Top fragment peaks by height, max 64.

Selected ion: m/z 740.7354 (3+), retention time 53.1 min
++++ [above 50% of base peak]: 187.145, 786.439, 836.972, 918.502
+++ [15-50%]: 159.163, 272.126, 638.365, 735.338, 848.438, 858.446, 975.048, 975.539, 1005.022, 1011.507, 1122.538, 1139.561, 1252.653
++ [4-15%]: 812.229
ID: GDVLYTPWFWRPIMALVR
Conf.: 0.60
Also possible: something else 0.40
Observed mass: 2219.184 Da
Fragment ions:
mz,ion
786.439,y12++
836.972,y13++
918.502,y14++
975.048,y15++
272.126,b3+

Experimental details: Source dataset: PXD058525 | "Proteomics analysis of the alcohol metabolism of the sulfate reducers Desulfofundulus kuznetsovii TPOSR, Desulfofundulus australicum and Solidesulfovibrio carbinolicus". Recorded for this sample: material: cells; genotype: wild type; treatment: electron donor: ethanol; dose: 20 mM; medium: sulfate basal medium with cobalt and vitamin B12; time: mid-exponential phase. The digesting enzyme was trypsin. How were the spectra acquired? On Orbitrap Exploris 480, using HCD.